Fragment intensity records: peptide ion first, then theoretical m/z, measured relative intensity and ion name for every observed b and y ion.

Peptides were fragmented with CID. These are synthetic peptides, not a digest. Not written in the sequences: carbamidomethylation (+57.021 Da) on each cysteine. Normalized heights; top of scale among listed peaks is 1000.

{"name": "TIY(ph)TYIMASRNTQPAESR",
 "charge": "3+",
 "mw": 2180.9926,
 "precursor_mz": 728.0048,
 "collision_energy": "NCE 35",
 "ms2": [[215.139, 10, "b2"], [262.151, 30, "y2"], [458.169, 50, "b3"], [462.231, 20, "y4"], [529.771, 30, "y9++"], [559.216, 180, "b4"], [573.286, 60, "y10++"], [608.805, 100, "y11++"], [640.791, 20, "b10++"], [674.325, 290, "y12++"], [687.342, 40, "y6"], [697.812, 40, "b11++"], [748.336, 20, "b12++"], [788.390, 20, "y7"], [812.365, 80, "b13++"], [835.364, 30, "b6"], [860.892, 10, "b14++"], [862.923, 160, "y15++"], [902.433, 20, "y8"], [960.932, 10, "b16++"], [966.404, 20, "b7"], [984.438, 1000, "y16++"]]}

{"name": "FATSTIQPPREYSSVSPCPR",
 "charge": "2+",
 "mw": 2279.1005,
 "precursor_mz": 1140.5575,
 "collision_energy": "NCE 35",
 "ms2": [[407.193, 29, "b4"], [508.240, 29, "b5"], [529.255, 412, "y4"], [550.298, 29, "b10++"], [614.820, 88, "b11++"], [616.287, 235, "y5"], [621.324, 59, "b6"], [669.317, 29, "y11++"], [696.351, 29, "b12++"], [715.356, 88, "y6"], [717.843, 59, "y12++"], [749.383, 147, "b7"], [766.370, 471, "y13++"], [783.383, 88, "b14++"], [802.388, 235, "y7"], [830.399, 235, "y14++"], [832.918, 59, "b15++"], [886.941, 265, "y15++"], [889.420, 235, "y8"], [924.960, 118, "b17++"], [937.465, 265, "y16++"], [980.981, 206, "y17++"], [1004.975, 59, "b18++"], [1031.505, 265, "y18++"], [1052.483, 1000, "y9"], [1053.502, 353, "b19++"], [1067.023, 177, "y19++"], [1099.589, 500, "b10"], [1181.526, 323, "y10"], [1228.632, 382, "b11"], [1337.627, 59, "y11"], [1391.695, 88, "b12"], [1434.679, 29, "y12"], [1478.727, 147, "b13"], [1531.732, 235, "y13"], [1565.759, 118, "b14"], [1664.828, 353, "b15"], [1751.860, 588, "b16"]]}

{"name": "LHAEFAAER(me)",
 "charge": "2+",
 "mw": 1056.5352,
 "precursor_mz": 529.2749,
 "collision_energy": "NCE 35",
 "ms2": [[189.135, 30, "y1"], [251.150, 480, "b2"], [304.164, 20, "y5++"], [322.187, 130, "b3"], [389.214, 40, "y3"], [451.230, 80, "b4"], [460.251, 60, "y4"], [472.733, 370, "y8++"], [598.298, 50, "b5"], [607.320, 130, "y5"], [669.336, 30, "b6"], [736.362, 200, "y6"], [807.400, 1000, "y7"], [869.415, 30, "b8"]]}

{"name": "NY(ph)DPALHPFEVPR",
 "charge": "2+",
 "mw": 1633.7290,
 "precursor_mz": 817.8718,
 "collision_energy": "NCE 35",
 "ms2": [[272.172, 80, "y2"], [358.080, 60, "b2"], [371.240, 90, "y3"], [372.706, 20, "y6++"], [441.235, 60, "y7++"], [446.173, 40, "b7++"], [473.107, 290, "b3"], [497.777, 20, "y8++"], [500.283, 40, "y4"], [533.296, 50, "y9++"], [568.234, 20, "b9++"], [570.160, 120, "b4"], [581.822, 550, "y10++"], [632.755, 50, "b10++"], [639.336, 90, "y11++"], [641.197, 100, "b5"], [647.351, 50, "y5"], [682.290, 50, "b11++"], [730.816, 100, "b12++"], [744.404, 1000, "y6"], [754.281, 330, "b6"], [760.850, 180, "y12++"], [881.463, 530, "y7"], [891.340, 460, "b7"], [988.392, 40, "b8"], [994.547, 130, "y8"], [1065.584, 50, "y9"], [1135.461, 30, "b9"], [1162.637, 450, "y10"], [1264.503, 100, "b10"], [1277.664, 50, "y11"], [1363.572, 140, "b11"], [1460.625, 40, "b12"]]}

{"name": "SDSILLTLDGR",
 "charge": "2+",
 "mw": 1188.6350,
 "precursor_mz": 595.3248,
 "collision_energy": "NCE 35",
 "ms2": [[203.066, 30, "b2"], [232.140, 160, "y2"], [290.098, 70, "b3"], [347.167, 430, "y3"], [403.182, 140, "b4"], [460.251, 490, "y4"], [494.295, 40, "y9++"], [516.266, 380, "b5"], [551.809, 10, "y10++"], [561.299, 1000, "y5"], [629.350, 470, "b6"], [674.383, 950, "y6"], [730.398, 260, "b7"], [787.467, 780, "y7"], [843.482, 170, "b8"], [900.551, 60, "y8"], [958.509, 110, "b9"], [987.583, 70, "y9"], [1015.531, 10, "b10"]]}

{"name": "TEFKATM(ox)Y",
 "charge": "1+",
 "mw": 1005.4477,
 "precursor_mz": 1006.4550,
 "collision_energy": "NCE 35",
 "ms2": [[329.117, 80, "y2"], [378.166, 120, "b3"], [430.164, 70, "y3"], [501.201, 40, "y4"], [506.261, 200, "b4"], [577.298, 620, "b5"], [629.296, 270, "y5"], [678.346, 490, "b6"], [776.365, 1000, "y6"], [825.381, 490, "b7"], [905.407, 10, "y7"]]}

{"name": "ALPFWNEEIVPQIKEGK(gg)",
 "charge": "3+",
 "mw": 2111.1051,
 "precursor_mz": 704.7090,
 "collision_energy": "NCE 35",
 "ms2": [[457.259, 1000, "y7++"], [842.439, 154, "y13++"], [913.510, 308, "y7"], [915.973, 231, "y14++"], [964.499, 692, "y15++"]]}

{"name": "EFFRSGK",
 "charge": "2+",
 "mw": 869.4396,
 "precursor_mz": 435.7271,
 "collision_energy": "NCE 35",
 "ms2": [[147.113, 30, "y1"], [204.134, 20, "y2"], [277.118, 200, "b2"], [291.166, 50, "y3"], [334.164, 30, "b5++"], [362.674, 50, "b6++"], [371.206, 180, "y6++"], [424.187, 200, "b3"], [447.267, 30, "y4"], [580.288, 1000, "b4"], [594.336, 190, "y5"], [724.341, 90, "b6"], [741.404, 20, "y6"]]}

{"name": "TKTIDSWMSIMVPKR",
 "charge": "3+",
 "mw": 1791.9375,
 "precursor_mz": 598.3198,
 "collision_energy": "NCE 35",
 "ms2": [[230.150, 80, "b2"], [315.691, 10, "y5++"], [331.198, 20, "b3"], [372.233, 20, "y6++"], [400.267, 160, "y3"], [415.749, 40, "y7++"], [416.714, 20, "b7++"], [444.282, 20, "b4"], [481.270, 20, "y8++"], [482.234, 10, "b8++"], [499.335, 100, "y4"], [525.750, 10, "b9++"], [559.309, 60, "b5"], [574.309, 10, "y9++"], [582.292, 20, "b10++"], [617.825, 100, "y10++"], [630.376, 180, "y5"], [675.339, 100, "y11++"], [731.881, 210, "y12++"], [743.460, 40, "y6"], [782.405, 1000, "y13++"], [830.492, 80, "y7"], [832.420, 40, "b7"], [961.532, 30, "y8"], [963.460, 20, "b8"], [1050.492, 20, "b9"], [1163.577, 10, "b10"]]}

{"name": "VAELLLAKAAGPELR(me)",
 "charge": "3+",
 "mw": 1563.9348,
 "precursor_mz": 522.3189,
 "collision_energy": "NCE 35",
 "ms2": [[171.113, 100, "b2"], [189.135, 20, "y1"], [264.661, 320, "y4++"], [293.171, 310, "y5++"], [300.155, 150, "b3"], [302.219, 80, "y2"], [328.690, 140, "y6++"], [364.208, 70, "y7++"], [413.239, 210, "b4"], [419.773, 160, "b8++"], [428.256, 410, "y8++"], [431.261, 90, "y3"], [455.292, 290, "b9++"], [463.775, 620, "y9++"], [490.811, 410, "b10++"], [526.324, 20, "b5"], [528.314, 270, "y4"], [567.848, 10, "b12++"], [576.859, 720, "y11++"], [585.336, 600, "y5"], [632.369, 20, "b13++"], [633.401, 600, "y12++"], [639.408, 240, "b6"], [656.373, 270, "y6"], [688.911, 40, "b14++"], [697.922, 1000, "y13++"], [710.445, 230, "b7"], [727.410, 290, "y7"], [733.440, 420, "y14++"], [838.540, 60, "b8"], [909.577, 210, "b9"], [980.614, 100, "b10"], [1037.635, 70, "b11"]]}

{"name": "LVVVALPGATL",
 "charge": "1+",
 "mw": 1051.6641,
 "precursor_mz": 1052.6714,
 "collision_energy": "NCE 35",
 "ms2": [[411.297, 10, "b4"], [458.261, 1000, "y5"], [482.334, 140, "b5"], [571.345, 170, "y6"], [595.418, 560, "b6"], [642.382, 90, "y7"], [692.471, 40, "b7"], [741.451, 70, "y8"], [749.492, 70, "b8"], [820.529, 930, "b9"], [840.519, 50, "y9"], [921.577, 980, "b10"], [939.587, 130, "y10"]]}

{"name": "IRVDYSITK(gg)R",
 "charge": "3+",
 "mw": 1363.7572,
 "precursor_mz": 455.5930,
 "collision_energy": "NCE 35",
 "ms2": [[175.119, 40, "y1"], [259.656, 160, "y3++"], [316.198, 170, "y4++"], [359.714, 40, "y5++"], [367.695, 160, "b6++"], [424.237, 40, "b7++"], [441.246, 160, "y6++"], [474.761, 120, "b8++"], [484.288, 200, "b4"], [518.305, 1000, "y3"], [595.830, 20, "b9++"], [626.344, 130, "y9++"], [631.389, 200, "y4"], [647.351, 150, "b5"], [718.421, 40, "y5"], [734.383, 370, "b6"], [847.467, 110, "b7"]]}